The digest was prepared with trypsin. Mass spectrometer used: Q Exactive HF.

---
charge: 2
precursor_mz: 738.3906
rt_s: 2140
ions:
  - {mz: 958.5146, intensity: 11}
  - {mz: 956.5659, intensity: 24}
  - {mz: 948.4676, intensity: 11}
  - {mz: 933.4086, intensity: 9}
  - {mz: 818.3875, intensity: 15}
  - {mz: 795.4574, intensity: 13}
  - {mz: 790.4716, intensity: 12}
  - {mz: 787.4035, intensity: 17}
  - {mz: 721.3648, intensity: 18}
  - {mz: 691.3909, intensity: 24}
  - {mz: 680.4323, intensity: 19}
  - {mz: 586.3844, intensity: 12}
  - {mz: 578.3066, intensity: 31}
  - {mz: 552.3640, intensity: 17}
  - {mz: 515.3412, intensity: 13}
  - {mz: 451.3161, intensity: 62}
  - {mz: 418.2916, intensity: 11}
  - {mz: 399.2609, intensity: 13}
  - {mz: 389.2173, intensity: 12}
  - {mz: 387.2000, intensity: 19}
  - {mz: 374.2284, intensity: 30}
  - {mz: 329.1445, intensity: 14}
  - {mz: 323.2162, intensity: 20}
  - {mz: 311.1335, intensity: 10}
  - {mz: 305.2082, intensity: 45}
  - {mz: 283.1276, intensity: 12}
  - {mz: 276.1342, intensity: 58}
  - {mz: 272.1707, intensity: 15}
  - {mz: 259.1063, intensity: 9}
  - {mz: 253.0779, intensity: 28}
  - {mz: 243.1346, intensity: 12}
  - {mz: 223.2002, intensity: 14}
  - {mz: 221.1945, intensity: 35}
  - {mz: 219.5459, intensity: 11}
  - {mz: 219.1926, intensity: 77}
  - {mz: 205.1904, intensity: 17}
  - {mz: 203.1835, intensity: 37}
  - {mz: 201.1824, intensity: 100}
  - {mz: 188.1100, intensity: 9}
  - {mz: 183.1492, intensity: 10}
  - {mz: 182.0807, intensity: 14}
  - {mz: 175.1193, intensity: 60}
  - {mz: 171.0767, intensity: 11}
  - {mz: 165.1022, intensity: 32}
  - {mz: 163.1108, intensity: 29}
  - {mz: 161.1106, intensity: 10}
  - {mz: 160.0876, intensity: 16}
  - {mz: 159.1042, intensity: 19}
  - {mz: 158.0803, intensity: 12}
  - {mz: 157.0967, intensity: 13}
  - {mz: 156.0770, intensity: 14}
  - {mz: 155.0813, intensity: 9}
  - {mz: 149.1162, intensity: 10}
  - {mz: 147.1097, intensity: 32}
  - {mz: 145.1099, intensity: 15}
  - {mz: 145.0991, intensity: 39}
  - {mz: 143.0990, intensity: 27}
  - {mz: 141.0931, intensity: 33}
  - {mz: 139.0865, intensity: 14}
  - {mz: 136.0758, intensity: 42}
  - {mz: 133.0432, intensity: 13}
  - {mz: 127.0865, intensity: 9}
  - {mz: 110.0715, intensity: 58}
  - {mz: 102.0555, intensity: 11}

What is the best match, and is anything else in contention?
FQLEYDGATK[iTRAQ8plex]
Chance of being right: 0.99
Not ruled out: nothing close

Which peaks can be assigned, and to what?
immonium E 102.0555
immonium Y 136.0758
b2-NH3 259.1063
b2 276.1342
b3 389.2173
y1 451.3161
y2 552.3640
y4 680.4323
y5 795.4574
y6 958.5146

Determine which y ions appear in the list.
y1, y2, y4, y5 and y6.